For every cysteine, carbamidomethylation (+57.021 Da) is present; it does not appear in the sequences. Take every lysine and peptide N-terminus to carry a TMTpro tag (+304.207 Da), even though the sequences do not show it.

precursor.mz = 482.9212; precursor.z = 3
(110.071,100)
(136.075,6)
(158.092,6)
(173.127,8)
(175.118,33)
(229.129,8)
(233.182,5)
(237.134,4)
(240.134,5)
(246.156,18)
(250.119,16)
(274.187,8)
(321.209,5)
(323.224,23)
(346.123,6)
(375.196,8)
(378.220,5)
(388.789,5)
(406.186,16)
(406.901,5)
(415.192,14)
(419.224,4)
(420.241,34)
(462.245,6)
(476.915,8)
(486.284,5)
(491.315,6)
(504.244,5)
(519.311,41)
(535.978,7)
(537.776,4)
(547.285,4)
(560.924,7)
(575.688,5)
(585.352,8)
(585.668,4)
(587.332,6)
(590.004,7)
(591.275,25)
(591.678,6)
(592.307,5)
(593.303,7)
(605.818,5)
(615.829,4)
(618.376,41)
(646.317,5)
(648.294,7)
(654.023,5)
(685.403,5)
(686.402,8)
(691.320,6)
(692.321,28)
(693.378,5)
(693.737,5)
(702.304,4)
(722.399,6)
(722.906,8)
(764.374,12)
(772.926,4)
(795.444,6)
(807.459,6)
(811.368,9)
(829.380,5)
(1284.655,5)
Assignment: DVVHTSEEAR
Reliability: 0.99
Modifications: only the fixed ones
Calculated mass: 1445.7435 Da
Error: -1.2 ppm
Cleavages seen: 9 of 9
Precursor neutral mass: 1445.742 Da
Order taken from the database: none
Explained peaks:
110.071: H immonium
519.311: b2
618.376: b3
420.241: b1
175.118: y1
692.321: y6
591.275: y5
246.156: y2
406.186: y7-H2O^2
415.192: y7^2
811.368: y7-H2O
375.196: y3
476.915: precursor-H2O^3
229.129: y2-NH3
491.315: a2
158.092: y1-NH3
346.123: int. SEE
592.307: b8-H2O^2
378.220: b4^2
504.244: y4
829.380: y7
237.134: int. VH

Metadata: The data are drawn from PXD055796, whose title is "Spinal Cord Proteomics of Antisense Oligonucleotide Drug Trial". Source species: Homo sapiens. Experimental condition: run type: fraction series; material: spinal cord tissue; extract: high-pH reversed-phase peptide fraction; fraction: 25. Proteins were proteolysed with trypsin. Spectra from Orbitrap Astral, fragmentation method HCD.